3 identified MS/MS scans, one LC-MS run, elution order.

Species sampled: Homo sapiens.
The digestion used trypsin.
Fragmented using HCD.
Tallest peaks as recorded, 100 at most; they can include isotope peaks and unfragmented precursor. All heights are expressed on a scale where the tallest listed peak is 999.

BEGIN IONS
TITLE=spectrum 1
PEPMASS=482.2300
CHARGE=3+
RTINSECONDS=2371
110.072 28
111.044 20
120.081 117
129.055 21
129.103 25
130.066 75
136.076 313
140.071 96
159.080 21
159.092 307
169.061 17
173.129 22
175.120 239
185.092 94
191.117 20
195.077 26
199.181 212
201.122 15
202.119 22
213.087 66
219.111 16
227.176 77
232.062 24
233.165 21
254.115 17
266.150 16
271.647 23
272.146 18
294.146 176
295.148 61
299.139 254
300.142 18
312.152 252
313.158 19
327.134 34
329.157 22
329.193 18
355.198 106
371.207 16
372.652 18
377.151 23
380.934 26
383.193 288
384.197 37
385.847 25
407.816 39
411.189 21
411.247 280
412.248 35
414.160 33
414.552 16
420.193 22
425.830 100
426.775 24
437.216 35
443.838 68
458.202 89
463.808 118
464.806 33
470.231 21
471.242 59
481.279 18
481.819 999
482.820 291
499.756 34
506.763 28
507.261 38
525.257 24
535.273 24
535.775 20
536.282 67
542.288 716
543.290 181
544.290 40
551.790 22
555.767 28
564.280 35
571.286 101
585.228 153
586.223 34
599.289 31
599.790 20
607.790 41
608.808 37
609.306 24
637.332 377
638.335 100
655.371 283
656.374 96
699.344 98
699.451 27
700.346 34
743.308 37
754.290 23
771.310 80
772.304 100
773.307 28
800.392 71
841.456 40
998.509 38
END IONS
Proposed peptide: QTSDGNWLMVHR at M+1
Match probability: 85%
Alternatives: none
Neutral mass: 1443.668 Da (M+1 peak) | Order not shown by the fragments: Q1-T2, G5-N6, V10-H11
Labelled peaks: 110.072 [immonium H] | 159.092 [immonium W] | 175.120 [y1] | 202.119 [a2] | 213.087 [b2-NH3] | 271.647 [y4(2+)] | 272.146 [y4(2+)+i] | 299.139 [b3-H2O] | 300.142 [b3-H2O+i] | 411.247 [y3] | 412.248 [y3+i] | 414.160 [b4-H2O] | 506.763 [y8(2+)] | 507.261 [y8(2+)+i] | 525.257 [y4-NH3] | 542.288 [y4] | 543.290 [y4+i] | 544.290 [y4+2i] | 555.767 [y9-NH3(2+)] | 564.280 [y9(2+)] | 585.228 [b6-H2O] | 607.790 [y10(2+)] | 655.371 [y5] | 656.374 [y5+i] | 771.310 [b7-H2O] | 841.456 [y6]

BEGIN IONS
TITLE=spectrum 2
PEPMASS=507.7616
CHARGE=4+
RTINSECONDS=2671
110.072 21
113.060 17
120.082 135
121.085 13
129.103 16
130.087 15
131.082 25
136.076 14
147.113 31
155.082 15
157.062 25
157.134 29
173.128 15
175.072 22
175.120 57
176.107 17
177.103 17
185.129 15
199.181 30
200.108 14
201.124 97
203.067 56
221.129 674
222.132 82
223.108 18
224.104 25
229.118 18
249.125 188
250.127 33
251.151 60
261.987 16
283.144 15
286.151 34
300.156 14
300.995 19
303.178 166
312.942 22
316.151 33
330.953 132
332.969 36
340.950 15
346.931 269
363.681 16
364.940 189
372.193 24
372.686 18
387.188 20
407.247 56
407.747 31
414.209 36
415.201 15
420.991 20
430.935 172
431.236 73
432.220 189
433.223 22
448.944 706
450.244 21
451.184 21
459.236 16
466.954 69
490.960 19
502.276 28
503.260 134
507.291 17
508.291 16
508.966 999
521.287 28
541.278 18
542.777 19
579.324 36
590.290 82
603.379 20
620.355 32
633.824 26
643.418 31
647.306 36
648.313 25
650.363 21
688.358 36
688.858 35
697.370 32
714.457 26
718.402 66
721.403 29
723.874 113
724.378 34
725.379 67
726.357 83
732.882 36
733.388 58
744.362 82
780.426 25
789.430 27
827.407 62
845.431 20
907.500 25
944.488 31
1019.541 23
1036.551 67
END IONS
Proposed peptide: TFSDLAAQLHVTPGSAQ[+0.9840]QR
Match probability: 95%
Alternatives: none
Neutral mass: 2027.017 Da | Order not shown by the fragments: T1-F2, S3-D4, A7-L9, V11-T12
Labelled peaks: 110.072 [immonium H] | 120.082 [immonium F] | 121.085 [immonium F+i] | 155.082 [PG internal] | 157.134 [LA-CO internal] | 173.128 [VT-CO internal] | 175.072 [SD-CO internal] | 175.120 [y1] | 185.129 [LA internal] | 201.124 [VT internal] | 203.067 [SD internal] | 221.129 [a2] | 222.132 [a2+i] | 229.118 [DL internal] | 249.125 [b2] | 250.127 [b2+i] | 251.151 [LH internal] | 286.151 [y2-NH3] | 300.156 [DLA internal] | 303.178 [y2] | 316.151 [SDL internal] | 363.681 [y7-H2O(2+)] | 372.686 [y7(2+)] | 387.188 [SDLA internal] | 414.209 [y8-H2O(2+)] | 415.201 [y3-NH3] | 432.220 [y3] | 433.223 [y3+i] | 451.184 [b4] | 503.260 [y4] | 541.278 [y10(2+)] | 542.777 [b10(2+)] | 590.290 [y5] | 633.824 [b12-H2O(2+)] | 647.306 [y6] | 648.313 [y6+i] | 688.358 [y13-H2O(2+)] | 688.858 [y13-H2O(2+)+i] | 697.370 [y13(2+)] | 723.874 [y14-H2O(2+)] | 724.378 [y14-H2O(2+)+i] | 726.357 [y7-H2O] | 732.882 [y14(2+)] | 733.388 [y14(2+)+i] | 744.362 [y7] | 780.426 [y15-H2O(2+)] | 789.430 [y15(2+)] | 827.407 [y8-H2O] | 944.488 [y9]

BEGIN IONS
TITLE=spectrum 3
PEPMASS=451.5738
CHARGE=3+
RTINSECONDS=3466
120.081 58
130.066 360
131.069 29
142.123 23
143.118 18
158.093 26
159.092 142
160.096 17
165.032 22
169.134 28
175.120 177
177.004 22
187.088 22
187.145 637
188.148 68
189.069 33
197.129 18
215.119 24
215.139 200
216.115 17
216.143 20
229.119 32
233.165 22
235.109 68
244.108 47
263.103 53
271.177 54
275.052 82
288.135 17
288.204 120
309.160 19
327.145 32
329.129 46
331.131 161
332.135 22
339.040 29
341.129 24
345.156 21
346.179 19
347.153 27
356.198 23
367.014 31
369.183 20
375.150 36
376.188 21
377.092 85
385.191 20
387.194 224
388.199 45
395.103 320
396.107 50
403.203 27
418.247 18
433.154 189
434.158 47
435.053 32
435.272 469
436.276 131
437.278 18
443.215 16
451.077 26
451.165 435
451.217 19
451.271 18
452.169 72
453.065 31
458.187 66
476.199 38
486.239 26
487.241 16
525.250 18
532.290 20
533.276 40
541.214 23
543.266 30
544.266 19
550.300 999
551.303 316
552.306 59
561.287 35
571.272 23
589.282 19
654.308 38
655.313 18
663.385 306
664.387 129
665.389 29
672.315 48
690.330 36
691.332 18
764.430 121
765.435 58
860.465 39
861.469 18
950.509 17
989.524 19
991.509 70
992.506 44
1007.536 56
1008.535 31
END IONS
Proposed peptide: TIMGWTLDFLR
Match probability: 99%
Alternatives: none
Neutral mass: 1351.700 Da | Order not shown by the fragments: T1-I2
Labelled peaks: 120.081 [immonium F] | 158.093 [y1-NH3] | 159.092 [immonium W] | 160.096 [immonium W+i] | 175.120 [y1] | 187.145 [a2] | 188.148 [a2+i] | 189.069 [MG internal] | 197.129 [b2-H2O] | 215.139 [b2] | 216.115 [GW-CO internal] | 216.143 [b2+i] | 229.119 [LD internal] | 235.109 [DF-CO internal] | 244.108 [GW internal] | 263.103 [DF internal] | 271.177 [y2-NH3] | 288.135 [WT internal] | 288.204 [y2] | 327.145 [GWT-H2O internal] | 345.156 [GWT internal] | 346.179 [b3] | 375.150 [MGW internal] | 376.188 [LDF internal] | 385.191 [b4-H2O] | 403.203 [b4] | 418.247 [y3-NH3] | 435.272 [y3] | 436.276 [y3+i] | 437.278 [y3+2i] | 476.199 [MGWT internal] | 532.290 [y4-H2O] | 533.276 [y4-NH3] | 550.300 [y4] | 551.303 [y4+i] | 552.306 [y4+2i] | 561.287 [a5] | 571.272 [b5-H2O] | 589.282 [b5] | 663.385 [y5] | 664.387 [y5+i] | 665.389 [y5+2i] | 672.315 [b6-H2O] | 690.330 [b6] | 691.332 [b6+i] | 764.430 [y6] | 765.435 [y6+i] | 950.509 [y7] | 989.524 [y8-H2O] | 1007.536 [y8] | 1008.535 [y8+i]